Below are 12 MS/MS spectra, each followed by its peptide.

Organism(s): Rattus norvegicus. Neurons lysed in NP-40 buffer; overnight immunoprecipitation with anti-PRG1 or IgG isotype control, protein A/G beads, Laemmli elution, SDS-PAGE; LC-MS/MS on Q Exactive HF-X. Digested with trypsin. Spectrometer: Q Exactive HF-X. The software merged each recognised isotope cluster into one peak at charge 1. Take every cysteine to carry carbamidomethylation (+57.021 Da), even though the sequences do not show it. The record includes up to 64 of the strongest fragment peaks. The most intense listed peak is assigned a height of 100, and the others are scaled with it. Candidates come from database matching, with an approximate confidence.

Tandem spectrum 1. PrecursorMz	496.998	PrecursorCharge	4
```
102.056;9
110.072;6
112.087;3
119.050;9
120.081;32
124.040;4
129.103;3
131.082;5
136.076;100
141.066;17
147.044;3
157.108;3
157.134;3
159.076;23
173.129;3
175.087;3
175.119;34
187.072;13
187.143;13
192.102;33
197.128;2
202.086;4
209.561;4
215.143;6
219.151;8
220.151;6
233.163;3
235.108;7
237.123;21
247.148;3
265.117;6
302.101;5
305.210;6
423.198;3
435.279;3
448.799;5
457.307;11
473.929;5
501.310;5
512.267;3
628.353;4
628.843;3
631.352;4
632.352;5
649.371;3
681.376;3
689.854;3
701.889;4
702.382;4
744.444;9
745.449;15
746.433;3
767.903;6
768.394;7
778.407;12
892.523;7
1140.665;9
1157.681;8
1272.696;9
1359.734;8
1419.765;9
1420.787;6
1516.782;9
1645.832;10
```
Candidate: YTGEDFDEDLRTVLRR
Chance of being right: 90%
Alternatives: none
Peak annotations:
```
102.056;9 "immonium E"
110.072;6 "unknown"
112.087;3 "immonium R-NH3"
119.050;9 "unknown"
120.081;32 "immonium F"
124.040;4 "unknown"
129.103;3 "unknown"
131.082;5 "internal TG-CO"
136.076;100 "immonium Y"
141.066;17 "internal TG-H2O"
147.044;3 "unknown"
157.108;3 "y1-H2O"
157.134;3 "unknown"
159.076;23 "internal TG"
173.129;3 "unknown"
175.087;3 "unknown"
175.119;34 "y1"
187.072;13 "internal GE"
187.143;13 "unknown"
192.102;33 "unknown"
197.128;2 "unknown"
202.086;4 "unknown"
209.561;4 "unknown"
215.143;6 "unknown"
219.151;8 "unknown"
220.151;6 "unknown"
233.163;3 "unknown"
235.108;7 "unknown"
237.123;21 "a2"
247.148;3 "unknown"
265.117;6 "b2"
302.101;5 "internal GED"
305.210;6 "y7+++"
423.198;3 "unknown"
435.279;3 "unknown"
448.799;5 "y7-NH3++"
457.307;11 "y7++"
473.929;5 "y11+++"
501.310;5 "unknown"
512.267;3 "y12+++"
628.353;4 "y10-NH3++"
628.843;3 "unknown"
631.352;4 "unknown"
632.352;5 "unknown"
649.371;3 "unknown"
681.376;3 "unknown"
689.854;3 "unknown"
701.889;4 "y11-NH3++"
702.382;4 "unknown"
744.444;9 "unknown"
745.449;15 "unknown"
746.433;3 "unknown"
767.903;6 "y12++"
768.394;7 "unknown"
778.407;12 "unknown"
892.523;7 "unknown"
1140.665;9 "y9-NH3"
1157.681;8 "y9"
1272.696;9 "y10"
1359.734;8 "unknown"
1419.765;9 "y11"
1420.787;6 "unknown"
1516.782;9 "y12-H2O"
1645.832;10 "y13-H2O"
```

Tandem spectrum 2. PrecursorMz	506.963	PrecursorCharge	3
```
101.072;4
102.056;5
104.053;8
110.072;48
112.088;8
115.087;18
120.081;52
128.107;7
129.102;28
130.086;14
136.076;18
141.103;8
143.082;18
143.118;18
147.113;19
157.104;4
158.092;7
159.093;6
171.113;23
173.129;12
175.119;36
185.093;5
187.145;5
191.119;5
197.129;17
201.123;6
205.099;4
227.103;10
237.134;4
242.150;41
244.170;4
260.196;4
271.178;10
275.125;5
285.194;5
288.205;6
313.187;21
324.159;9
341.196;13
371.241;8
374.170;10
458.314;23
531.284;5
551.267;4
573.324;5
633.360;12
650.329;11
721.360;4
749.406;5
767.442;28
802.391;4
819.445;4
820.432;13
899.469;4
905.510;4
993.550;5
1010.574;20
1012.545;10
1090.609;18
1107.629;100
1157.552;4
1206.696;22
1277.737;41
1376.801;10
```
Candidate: AAVAVPSRPPDAVLR
Chance of being right: 99%
Alternatives: none
Peak annotations:
```
101.072;4 "unknown"
102.056;5 "unknown"
104.053;8 "unknown"
110.072;48 "unknown"
112.088;8 "immonium R-NH3"
115.087;18 "a2"
120.081;52 "unknown"
128.107;7 "unknown"
129.102;28 "unknown"
130.086;14 "unknown"
136.076;18 "unknown"
141.103;8 "unknown"
143.082;18 "b2"
143.118;18 "internal AV-CO"
147.113;19 "unknown"
157.104;4 "unknown"
158.092;7 "y1-NH3"
159.093;6 "unknown"
171.113;23 "internal AV"
173.129;12 "unknown"
175.119;36 "y1"
185.093;5 "internal PS"
187.145;5 "unknown"
191.119;5 "unknown"
197.129;17 "internal VP"
201.123;6 "unknown"
205.099;4 "unknown"
227.103;10 "unknown"
237.134;4 "unknown"
242.150;41 "b3"
244.170;4 "unknown"
260.196;4 "unknown"
271.178;10 "y2-NH3"
275.125;5 "unknown"
285.194;5 "a4"
288.205;6 "y2"
313.187;21 "b4"
324.159;9 "unknown"
341.196;13 "internal PSR"
371.241;8 "unknown"
374.170;10 "unknown"
458.314;23 "y4"
531.284;5 "unknown"
551.267;4 "unknown"
573.324;5 "unknown"
633.360;12 "unknown"
650.329;11 "internal PSRPPD"
721.360;4 "unknown"
749.406;5 "unknown"
767.442;28 "y7"
802.391;4 "unknown"
819.445;4 "unknown"
820.432;13 "unknown"
899.469;4 "unknown"
905.510;4 "unknown"
993.550;5 "y9-NH3"
1010.574;20 "y9"
1012.545;10 "unknown"
1090.609;18 "y10-NH3"
1107.629;100 "y10"
1157.552;4 "unknown"
1206.696;22 "y11"
1277.737;41 "y12"
1376.801;10 "y13"
```

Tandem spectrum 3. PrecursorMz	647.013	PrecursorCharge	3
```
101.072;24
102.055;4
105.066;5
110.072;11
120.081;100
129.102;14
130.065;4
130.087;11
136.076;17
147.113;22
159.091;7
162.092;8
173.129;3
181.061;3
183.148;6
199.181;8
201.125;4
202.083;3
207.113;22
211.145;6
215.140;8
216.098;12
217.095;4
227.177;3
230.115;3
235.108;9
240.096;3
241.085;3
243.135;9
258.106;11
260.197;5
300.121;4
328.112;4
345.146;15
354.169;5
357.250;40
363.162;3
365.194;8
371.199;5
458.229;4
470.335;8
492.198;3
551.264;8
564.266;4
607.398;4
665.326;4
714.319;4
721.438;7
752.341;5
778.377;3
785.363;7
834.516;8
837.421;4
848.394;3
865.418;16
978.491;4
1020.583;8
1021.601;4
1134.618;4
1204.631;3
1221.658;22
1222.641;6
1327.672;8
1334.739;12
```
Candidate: FSQELLSNGELNHLPLK
Chance of being right: 99%
Alternatives: none
Peak annotations:
```
101.072;24 "immonium Q"
102.055;4 "immonium E"
105.066;5 "unknown"
110.072;11 "immonium H"
120.081;100 "immonium F"
129.102;14 "y1-H2O"
130.065;4 "unknown"
130.087;11 "y1-NH3"
136.076;17 "unknown"
147.113;22 "y1"
159.091;7 "unknown"
162.092;8 "unknown"
173.129;3 "internal LS-CO"
181.061;3 "unknown"
183.148;6 "internal LP-CO"
199.181;8 "internal LL-CO"
201.125;4 "internal LS"
202.083;3 "internal SN"
207.113;22 "a2"
211.145;6 "internal LP"
215.140;8 "internal EL-CO"
216.098;12 "internal SQ"
217.095;4 "b2-H2O"
227.177;3 "internal LL"
230.115;3 "unknown"
235.108;9 "b2"
240.096;3 "unknown"
241.085;3 "unknown"
243.135;9 "internal EL"
258.106;11 "unknown"
260.197;5 "y2"
300.121;4 "unknown"
328.112;4 "unknown"
345.146;15 "unknown"
354.169;5 "unknown"
357.250;40 "y3"
363.162;3 "b3"
365.194;8 "internal LNH"
371.199;5 "unknown"
458.229;4 "unknown"
470.335;8 "y4"
492.198;3 "unknown"
551.264;8 "unknown"
564.266;4 "unknown"
607.398;4 "y5"
665.326;4 "unknown"
714.319;4 "unknown"
721.438;7 "y6"
752.341;5 "unknown"
778.377;3 "unknown"
785.363;7 "unknown"
834.516;8 "y7"
837.421;4 "unknown"
848.394;3 "unknown"
865.418;16 "unknown"
978.491;4 "unknown"
1020.583;8 "y9"
1021.601;4 "unknown"
1134.618;4 "y10"
1204.631;3 "y11-NH3"
1221.658;22 "y11"
1222.641;6 "unknown"
1327.672;8 "unknown"
1334.739;12 "y12"
```

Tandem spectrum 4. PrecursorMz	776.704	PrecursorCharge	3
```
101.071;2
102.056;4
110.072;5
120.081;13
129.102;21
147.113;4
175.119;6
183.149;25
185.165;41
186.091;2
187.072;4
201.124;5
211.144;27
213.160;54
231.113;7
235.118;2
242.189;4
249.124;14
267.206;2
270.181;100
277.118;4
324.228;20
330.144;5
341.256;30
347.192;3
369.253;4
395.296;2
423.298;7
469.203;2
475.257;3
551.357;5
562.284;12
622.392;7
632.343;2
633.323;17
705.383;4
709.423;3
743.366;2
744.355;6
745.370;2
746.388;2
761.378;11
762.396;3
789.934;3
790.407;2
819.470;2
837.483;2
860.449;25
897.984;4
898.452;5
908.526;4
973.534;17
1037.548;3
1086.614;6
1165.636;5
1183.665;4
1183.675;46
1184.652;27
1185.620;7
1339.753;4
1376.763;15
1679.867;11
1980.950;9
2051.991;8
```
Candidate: EFAGEDTSDLFLEERETALR
Chance of being right: 90%
Alternatives: none
Peak annotations:
```
101.071;2 "unknown"
102.056;4 "a1"
110.072;5 "unknown"
120.081;13 "immonium F"
129.102;21 "unknown"
147.113;4 "unknown"
175.119;6 "y1"
183.149;25 "unknown"
185.165;41 "unknown"
186.091;2 "unknown"
187.072;4 "unknown"
201.124;5 "unknown"
211.144;27 "unknown"
213.160;54 "unknown"
231.113;7 "unknown"
235.118;2 "unknown"
242.189;4 "unknown"
249.124;14 "a2"
267.206;2 "unknown"
270.181;100 "unknown"
277.118;4 "b2"
324.228;20 "unknown"
330.144;5 "b3-H2O"
341.256;30 "unknown"
347.192;3 "unknown"
369.253;4 "unknown"
395.296;2 "unknown"
423.298;7 "unknown"
469.203;2 "unknown"
475.257;3 "unknown"
551.357;5 "unknown"
562.284;12 "unknown"
622.392;7 "unknown"
632.343;2 "y10++"
633.323;17 "unknown"
705.383;4 "unknown"
709.423;3 "unknown"
743.366;2 "unknown"
744.355;6 "unknown"
745.370;2 "unknown"
746.388;2 "y12++"
761.378;11 "unknown"
762.396;3 "unknown"
789.934;3 "unknown"
790.407;2 "unknown"
819.470;2 "unknown"
837.483;2 "unknown"
860.449;25 "unknown"
897.984;4 "unknown"
898.452;5 "unknown"
908.526;4 "unknown"
973.534;17 "unknown"
1037.548;3 "unknown"
1086.614;6 "unknown"
1165.636;5 "unknown"
1183.665;4 "unknown"
1183.675;46 "unknown"
1184.652;27 "unknown"
1185.620;7 "unknown"
1339.753;4 "unknown"
1376.763;15 "y11"
1679.867;11 "y14"
1980.950;9 "y17"
2051.991;8 "y18"
```

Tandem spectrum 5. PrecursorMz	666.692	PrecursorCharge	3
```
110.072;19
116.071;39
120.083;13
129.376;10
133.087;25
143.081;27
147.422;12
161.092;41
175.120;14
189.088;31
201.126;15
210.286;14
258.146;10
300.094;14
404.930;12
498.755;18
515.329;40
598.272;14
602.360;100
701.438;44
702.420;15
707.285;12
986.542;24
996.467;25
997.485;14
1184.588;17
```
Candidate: STPDFHTIIGDIVSGLLGR
Chance of being right: 90%
Alternatives: none
Peak annotations:
```
110.072;19 "immonium H"
116.071;39 "unknown"
120.083;13 "immonium F"
129.376;10 "unknown"
133.087;25 "unknown"
143.081;27 "unknown"
147.422;12 "unknown"
161.092;41 "a2"
175.120;14 "y1"
189.088;31 "b2"
201.126;15 "unknown"
210.286;14 "unknown"
258.146;10 "a3"
300.094;14 "unknown"
404.930;12 "unknown"
498.755;18 "unknown"
515.329;40 "y5"
598.272;14 "unknown"
602.360;100 "y6"
701.438;44 "y7"
702.420;15 "unknown"
707.285;12 "unknown"
986.542;24 "unknown"
996.467;25 "unknown"
997.485;14 "unknown"
1184.588;17 "unknown"
```

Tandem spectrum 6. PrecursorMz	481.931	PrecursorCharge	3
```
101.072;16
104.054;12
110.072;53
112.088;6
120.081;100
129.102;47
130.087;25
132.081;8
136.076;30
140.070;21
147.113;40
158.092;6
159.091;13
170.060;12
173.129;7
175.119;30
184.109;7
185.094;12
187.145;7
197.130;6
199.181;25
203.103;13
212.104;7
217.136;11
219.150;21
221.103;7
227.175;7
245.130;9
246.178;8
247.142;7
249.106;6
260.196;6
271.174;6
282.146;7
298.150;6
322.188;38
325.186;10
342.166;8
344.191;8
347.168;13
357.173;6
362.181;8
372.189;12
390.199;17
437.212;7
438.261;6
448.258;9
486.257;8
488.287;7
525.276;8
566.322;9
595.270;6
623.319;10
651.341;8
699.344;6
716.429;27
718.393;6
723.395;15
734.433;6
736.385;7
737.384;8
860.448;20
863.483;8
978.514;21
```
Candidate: QTLIQHFQAMVK
Chance of being right: 90%
Alternatives: none
Peak annotations:
```
101.072;16 "a1"
104.054;12 "immonium M"
110.072;53 "immonium H"
112.088;6 "unknown"
120.081;100 "immonium F"
129.102;47 "y1-H2O"
130.087;25 "y1-NH3"
132.081;8 "unknown"
136.076;30 "unknown"
140.070;21 "unknown"
147.113;40 "y1"
158.092;6 "unknown"
159.091;13 "unknown"
170.060;12 "unknown"
173.129;7 "unknown"
175.119;30 "unknown"
184.109;7 "unknown"
185.094;12 "unknown"
187.145;7 "unknown"
197.130;6 "unknown"
199.181;25 "unknown"
203.103;13 "unknown"
212.104;7 "b2-H2O"
217.136;11 "unknown"
219.150;21 "unknown"
221.103;7 "unknown"
227.175;7 "unknown"
245.130;9 "unknown"
246.178;8 "y2"
247.142;7 "unknown"
249.106;6 "unknown"
260.196;6 "unknown"
271.174;6 "unknown"
282.146;7 "unknown"
298.150;6 "unknown"
322.188;38 "unknown"
325.186;10 "b3-H2O"
342.166;8 "unknown"
344.191;8 "unknown"
347.168;13 "unknown"
357.173;6 "unknown"
362.181;8 "unknown"
372.189;12 "unknown"
390.199;17 "unknown"
437.212;7 "unknown"
438.261;6 "unknown"
448.258;9 "y4"
486.257;8 "unknown"
488.287;7 "unknown"
525.276;8 "b9-H2O++"
566.322;9 "b5-H2O"
595.270;6 "unknown"
623.319;10 "unknown"
651.341;8 "unknown"
699.344;6 "unknown"
716.429;27 "unknown"
718.393;6 "unknown"
723.395;15 "y6"
734.433;6 "unknown"
736.385;7 "unknown"
737.384;8 "unknown"
860.448;20 "y7"
863.483;8 "unknown"
978.514;21 "b8-H2O"
```

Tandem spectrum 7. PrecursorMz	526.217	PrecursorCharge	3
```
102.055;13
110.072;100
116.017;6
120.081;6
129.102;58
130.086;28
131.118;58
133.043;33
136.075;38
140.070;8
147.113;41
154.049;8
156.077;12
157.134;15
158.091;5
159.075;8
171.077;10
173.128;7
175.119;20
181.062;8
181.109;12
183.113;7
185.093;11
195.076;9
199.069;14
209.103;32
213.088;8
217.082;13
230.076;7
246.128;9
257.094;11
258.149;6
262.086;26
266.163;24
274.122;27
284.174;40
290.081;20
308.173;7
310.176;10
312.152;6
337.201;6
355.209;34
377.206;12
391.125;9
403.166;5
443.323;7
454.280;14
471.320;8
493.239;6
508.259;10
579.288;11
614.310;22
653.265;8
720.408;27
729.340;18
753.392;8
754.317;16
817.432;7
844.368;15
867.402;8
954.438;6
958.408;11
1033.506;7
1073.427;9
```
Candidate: LCETDNDDCVAHK
Chance of being right: 99%
Alternatives: none
Peak annotations:
```
102.055;13 "immonium E"
110.072;100 "immonium H"
116.017;6 "unknown"
120.081;6 "unknown"
129.102;58 "y1-H2O"
130.086;28 "y1-NH3"
131.118;58 "unknown"
133.043;33 "immonium C(cam)"
136.075;38 "unknown"
140.070;8 "unknown"
147.113;41 "y1"
154.049;8 "unknown"
156.077;12 "unknown"
157.134;15 "unknown"
158.091;5 "unknown"
159.075;8 "unknown"
171.077;10 "unknown"
173.128;7 "unknown"
175.119;20 "unknown"
181.062;8 "unknown"
181.109;12 "unknown"
183.113;7 "unknown"
185.093;11 "unknown"
195.076;9 "unknown"
199.069;14 "unknown"
209.103;32 "unknown"
213.088;8 "unknown"
217.082;13 "unknown"
230.076;7 "unknown"
246.128;9 "a2"
257.094;11 "unknown"
258.149;6 "unknown"
262.086;26 "unknown"
266.163;24 "y2-H2O"
274.122;27 "b2"
284.174;40 "y2"
290.081;20 "unknown"
308.173;7 "internal VAH"
310.176;10 "unknown"
312.152;6 "unknown"
337.201;6 "y3-H2O"
355.209;34 "y3"
377.206;12 "unknown"
391.125;9 "unknown"
403.166;5 "b3"
443.323;7 "unknown"
454.280;14 "y4"
471.320;8 "unknown"
493.239;6 "unknown"
508.259;10 "unknown"
579.288;11 "unknown"
614.310;22 "y5"
653.265;8 "unknown"
720.408;27 "unknown"
729.340;18 "y6"
753.392;8 "unknown"
754.317;16 "unknown"
817.432;7 "unknown"
844.368;15 "y7"
867.402;8 "unknown"
954.438;6 "unknown"
958.408;11 "y8"
1033.506;7 "unknown"
1073.427;9 "y9"
```

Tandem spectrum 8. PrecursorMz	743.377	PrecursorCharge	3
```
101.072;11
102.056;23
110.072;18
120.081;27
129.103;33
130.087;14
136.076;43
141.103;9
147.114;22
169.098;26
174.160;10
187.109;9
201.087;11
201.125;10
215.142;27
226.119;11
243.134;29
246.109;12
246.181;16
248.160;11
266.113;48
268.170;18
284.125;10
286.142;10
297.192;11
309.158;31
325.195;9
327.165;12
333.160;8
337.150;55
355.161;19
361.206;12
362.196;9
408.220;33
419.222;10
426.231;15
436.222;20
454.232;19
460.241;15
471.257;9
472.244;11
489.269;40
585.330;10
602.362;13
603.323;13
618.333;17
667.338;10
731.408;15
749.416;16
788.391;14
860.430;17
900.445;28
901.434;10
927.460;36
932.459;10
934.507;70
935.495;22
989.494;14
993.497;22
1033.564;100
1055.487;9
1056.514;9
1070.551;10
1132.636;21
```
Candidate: LEAEVQRDNLAEELESVAGR
Chance of being right: 90%
Alternatives: none
Peak annotations:
```
101.072;11 "immonium Q"
102.056;23 "immonium E"
110.072;18 "unknown"
120.081;27 "unknown"
129.103;33 "unknown"
130.087;14 "unknown"
136.076;43 "unknown"
141.103;9 "unknown"
147.114;22 "unknown"
169.098;26 "unknown"
174.160;10 "unknown"
187.109;9 "unknown"
201.087;11 "unknown"
201.125;10 "unknown"
215.142;27 "a2"
226.119;11 "unknown"
243.134;29 "b2"
246.109;12 "unknown"
246.181;16 "unknown"
248.160;11 "unknown"
266.113;48 "unknown"
268.170;18 "unknown"
284.125;10 "unknown"
286.142;10 "unknown"
297.192;11 "unknown"
309.158;31 "unknown"
325.195;9 "unknown"
327.165;12 "unknown"
333.160;8 "unknown"
337.150;55 "unknown"
355.161;19 "unknown"
361.206;12 "unknown"
362.196;9 "unknown"
408.220;33 "unknown"
419.222;10 "unknown"
426.231;15 "unknown"
436.222;20 "unknown"
454.232;19 "unknown"
460.241;15 "unknown"
471.257;9 "unknown"
472.244;11 "y5-NH3"
489.269;40 "unknown"
585.330;10 "unknown"
602.362;13 "unknown"
603.323;13 "unknown"
618.333;17 "y6"
667.338;10 "unknown"
731.408;15 "y7"
749.416;16 "unknown"
788.391;14 "unknown"
860.430;17 "unknown"
900.445;28 "unknown"
901.434;10 "unknown"
927.460;36 "unknown"
932.459;10 "unknown"
934.507;70 "unknown"
935.495;22 "unknown"
989.494;14 "y9"
993.497;22 "y18++"
1033.564;100 "unknown"
1055.487;9 "unknown"
1056.514;9 "unknown"
1070.551;10 "unknown"
1132.636;21 "unknown"
```

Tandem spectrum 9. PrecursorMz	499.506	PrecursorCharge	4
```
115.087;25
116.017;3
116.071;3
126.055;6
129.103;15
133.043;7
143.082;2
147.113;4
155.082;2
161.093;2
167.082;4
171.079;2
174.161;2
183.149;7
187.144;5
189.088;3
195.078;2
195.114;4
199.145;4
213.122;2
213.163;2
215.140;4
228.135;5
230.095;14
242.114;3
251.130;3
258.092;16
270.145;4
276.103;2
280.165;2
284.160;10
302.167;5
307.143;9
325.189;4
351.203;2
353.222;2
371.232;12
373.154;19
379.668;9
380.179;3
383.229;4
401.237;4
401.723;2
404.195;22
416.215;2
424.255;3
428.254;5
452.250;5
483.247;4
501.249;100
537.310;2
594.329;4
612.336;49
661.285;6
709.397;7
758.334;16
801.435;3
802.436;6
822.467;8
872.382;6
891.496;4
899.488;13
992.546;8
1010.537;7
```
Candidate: KLEPSGPISTINPCPPCK
Chance of being right: 99%
Alternatives: none
Peak annotations:
```
115.087;25 "unknown"
116.017;3 "unknown"
116.071;3 "unknown"
126.055;6 "unknown"
129.103;15 "y1-H2O"
133.043;7 "immonium C(cam)"
143.082;2 "unknown"
147.113;4 "y1"
155.082;2 "internal GP"
161.093;2 "internal ST-CO"
167.082;4 "unknown"
171.079;2 "unknown"
174.161;2 "unknown"
183.149;7 "unknown"
187.144;5 "internal TI-CO"
189.088;3 "internal ST"
195.078;2 "unknown"
195.114;4 "internal PP"
199.145;4 "unknown"
213.122;2 "unknown"
213.163;2 "unknown"
215.140;4 "internal TI"
228.135;5 "internal IN"
230.095;14 "internal PC-CO"
242.114;3 "internal PSG"
251.130;3 "y4++"
258.092;16 "internal PC"
270.145;4 "unknown"
276.103;2 "unknown"
280.165;2 "unknown"
284.160;10 "unknown"
302.167;5 "unknown"
307.143;9 "y2"
325.189;4 "internal INP"
351.203;2 "unknown"
353.222;2 "b3-H2O"
371.232;12 "b3"
373.154;19 "unknown"
379.668;9 "y6++"
380.179;3 "unknown"
383.229;4 "unknown"
401.237;4 "unknown"
401.723;2 "unknown"
404.195;22 "y3"
416.215;2 "internal STIN"
424.255;3 "unknown"
428.254;5 "unknown"
452.250;5 "internal PSGPI"
483.247;4 "unknown"
501.249;100 "y4"
537.310;2 "b5-H2O"
594.329;4 "b6-H2O"
612.336;49 "b6"
661.285;6 "y5"
709.397;7 "b7"
758.334;16 "y6"
801.435;3 "unknown"
802.436;6 "unknown"
822.467;8 "b8"
872.382;6 "y7"
891.496;4 "b9-H2O"
899.488;13 "unknown"
992.546;8 "b10-H2O"
1010.537;7 "b10"
```

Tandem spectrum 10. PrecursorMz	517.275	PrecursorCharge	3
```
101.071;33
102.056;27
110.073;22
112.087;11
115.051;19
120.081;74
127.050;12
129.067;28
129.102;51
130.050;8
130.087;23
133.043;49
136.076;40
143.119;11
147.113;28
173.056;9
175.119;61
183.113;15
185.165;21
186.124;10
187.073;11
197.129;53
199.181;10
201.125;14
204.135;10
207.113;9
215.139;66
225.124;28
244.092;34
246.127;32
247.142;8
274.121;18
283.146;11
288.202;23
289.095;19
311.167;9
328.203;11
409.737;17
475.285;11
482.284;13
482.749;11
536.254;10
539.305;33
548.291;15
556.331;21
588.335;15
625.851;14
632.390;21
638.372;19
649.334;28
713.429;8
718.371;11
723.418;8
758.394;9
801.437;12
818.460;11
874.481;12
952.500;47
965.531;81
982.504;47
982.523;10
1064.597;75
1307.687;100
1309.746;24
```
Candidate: ELGGEVFYVGPARR
Chance of being right: 99%
Alternatives: none
Peak annotations:
```
101.071;33 "unknown"
102.056;27 "a1"
110.073;22 "unknown"
112.087;11 "immonium R-NH3"
115.051;19 "internal GG"
120.081;74 "immonium F"
127.050;12 "unknown"
129.067;28 "unknown"
129.102;51 "unknown"
130.050;8 "unknown"
130.087;23 "unknown"
133.043;49 "unknown"
136.076;40 "immonium Y"
143.119;11 "unknown"
147.113;28 "unknown"
173.056;9 "unknown"
175.119;61 "y1"
183.113;15 "unknown"
185.165;21 "unknown"
186.124;10 "unknown"
187.073;11 "internal GE"
197.129;53 "unknown"
199.181;10 "unknown"
201.125;14 "unknown"
204.135;10 "unknown"
207.113;9 "unknown"
215.139;66 "a2"
225.124;28 "b2-H2O"
244.092;34 "internal GGE"
246.127;32 "unknown"
247.142;8 "internal VF"
274.121;18 "unknown"
283.146;11 "unknown"
288.202;23 "unknown"
289.095;19 "unknown"
311.167;9 "unknown"
328.203;11 "y6++"
409.737;17 "y7++"
475.285;11 "unknown"
482.284;13 "y4-NH3"
482.749;11 "unknown"
536.254;10 "unknown"
539.305;33 "y5-NH3"
548.291;15 "unknown"
556.331;21 "y5"
588.335;15 "unknown"
625.851;14 "unknown"
632.390;21 "unknown"
638.372;19 "y6-NH3"
649.334;28 "unknown"
713.429;8 "unknown"
718.371;11 "unknown"
723.418;8 "unknown"
758.394;9 "unknown"
801.437;12 "y7-NH3"
818.460;11 "y7"
874.481;12 "unknown"
952.500;47 "unknown"
965.531;81 "y8"
982.504;47 "unknown"
982.523;10 "unknown"
1064.597;75 "y9"
1307.687;100 "y12"
1309.746;24 "unknown"
```

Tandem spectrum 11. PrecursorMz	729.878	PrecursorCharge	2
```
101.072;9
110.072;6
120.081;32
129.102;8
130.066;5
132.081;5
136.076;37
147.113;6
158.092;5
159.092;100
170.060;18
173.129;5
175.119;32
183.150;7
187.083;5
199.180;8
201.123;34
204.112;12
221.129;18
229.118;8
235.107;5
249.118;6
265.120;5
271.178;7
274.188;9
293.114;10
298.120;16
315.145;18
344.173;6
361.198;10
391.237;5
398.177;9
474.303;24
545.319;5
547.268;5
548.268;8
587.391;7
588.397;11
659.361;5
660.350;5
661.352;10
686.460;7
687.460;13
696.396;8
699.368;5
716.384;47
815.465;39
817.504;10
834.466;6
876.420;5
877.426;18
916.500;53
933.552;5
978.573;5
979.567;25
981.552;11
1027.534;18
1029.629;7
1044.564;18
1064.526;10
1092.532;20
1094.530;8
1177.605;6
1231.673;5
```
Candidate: DIWQTVGNALWR
Chance of being right: 99%
Alternatives: none
Peak annotations:
```
101.072;9 "immonium Q"
110.072;6 "unknown"
120.081;32 "unknown"
129.102;8 "unknown"
130.066;5 "unknown"
132.081;5 "unknown"
136.076;37 "unknown"
147.113;6 "unknown"
158.092;5 "y1-NH3"
159.092;100 "immonium W"
170.060;18 "unknown"
173.129;5 "unknown"
175.119;32 "y1"
183.150;7 "unknown"
187.083;5 "unknown"
199.180;8 "unknown"
201.123;34 "a2"
204.112;12 "unknown"
221.129;18 "unknown"
229.118;8 "b2"
235.107;5 "unknown"
249.118;6 "unknown"
265.120;5 "unknown"
271.178;7 "unknown"
274.188;9 "unknown"
293.114;10 "unknown"
298.120;16 "unknown"
315.145;18 "internal WQ"
344.173;6 "y2-NH3"
361.198;10 "y2"
391.237;5 "unknown"
398.177;9 "unknown"
474.303;24 "unknown"
545.319;5 "y4"
547.268;5 "unknown"
548.268;8 "unknown"
587.391;7 "unknown"
588.397;11 "unknown"
659.361;5 "y5"
660.350;5 "unknown"
661.352;10 "unknown"
686.460;7 "unknown"
687.460;13 "unknown"
696.396;8 "unknown"
699.368;5 "unknown"
716.384;47 "y6"
815.465;39 "unknown"
817.504;10 "unknown"
834.466;6 "unknown"
876.420;5 "unknown"
877.426;18 "unknown"
916.500;53 "y8"
933.552;5 "unknown"
978.573;5 "unknown"
979.567;25 "unknown"
981.552;11 "unknown"
1027.534;18 "y9-NH3"
1029.629;7 "unknown"
1044.564;18 "y9"
1064.526;10 "unknown"
1092.532;20 "unknown"
1094.530;8 "unknown"
1177.605;6 "unknown"
1231.673;5 "unknown"
```

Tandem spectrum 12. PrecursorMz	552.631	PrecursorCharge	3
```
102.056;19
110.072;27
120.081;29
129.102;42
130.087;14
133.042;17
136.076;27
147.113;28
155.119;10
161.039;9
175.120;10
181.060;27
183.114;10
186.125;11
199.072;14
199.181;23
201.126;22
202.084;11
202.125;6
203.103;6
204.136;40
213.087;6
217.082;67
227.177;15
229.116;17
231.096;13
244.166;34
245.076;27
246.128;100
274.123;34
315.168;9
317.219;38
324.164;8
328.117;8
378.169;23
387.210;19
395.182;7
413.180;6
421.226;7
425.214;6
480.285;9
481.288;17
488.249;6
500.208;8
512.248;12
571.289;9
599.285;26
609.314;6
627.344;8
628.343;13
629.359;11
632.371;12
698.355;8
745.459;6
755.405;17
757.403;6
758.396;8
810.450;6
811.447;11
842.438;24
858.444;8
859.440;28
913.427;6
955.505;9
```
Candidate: CILLSNLSSTSHVPK
Chance of being right: 99%
Alternatives: none
Peak annotations:
```
102.056;19 "unknown"
110.072;27 "immonium H"
120.081;29 "unknown"
129.102;42 "y1-H2O"
130.087;14 "y1-NH3"
133.042;17 "a1"
136.076;27 "unknown"
147.113;28 "y1"
155.119;10 "unknown"
161.039;9 "unknown"
175.120;10 "unknown"
181.060;27 "unknown"
183.114;10 "unknown"
186.125;11 "unknown"
199.072;14 "unknown"
199.181;23 "unknown"
201.126;22 "unknown"
202.084;11 "unknown"
202.125;6 "unknown"
203.103;6 "unknown"
204.136;40 "unknown"
213.087;6 "unknown"
217.082;67 "unknown"
227.177;15 "unknown"
229.116;17 "unknown"
231.096;13 "unknown"
244.166;34 "y2"
245.076;27 "unknown"
246.128;100 "a2"
274.123;34 "b2"
315.168;9 "internal LSN"
317.219;38 "unknown"
324.164;8 "unknown"
328.117;8 "unknown"
378.169;23 "unknown"
387.210;19 "b3"
395.182;7 "unknown"
413.180;6 "internal STSH"
421.226;7 "unknown"
425.214;6 "internal TSHV"
480.285;9 "unknown"
481.288;17 "unknown"
488.249;6 "unknown"
500.208;8 "unknown"
512.248;12 "unknown"
571.289;9 "unknown"
599.285;26 "unknown"
609.314;6 "unknown"
627.344;8 "unknown"
628.343;13 "unknown"
629.359;11 "unknown"
632.371;12 "unknown"
698.355;8 "b13-NH3++"
745.459;6 "unknown"
755.405;17 "y7"
757.403;6 "unknown"
758.396;8 "unknown"
810.450;6 "unknown"
811.447;11 "unknown"
842.438;24 "y8"
858.444;8 "unknown"
859.440;28 "unknown"
913.427;6 "unknown"
955.505;9 "unknown"
```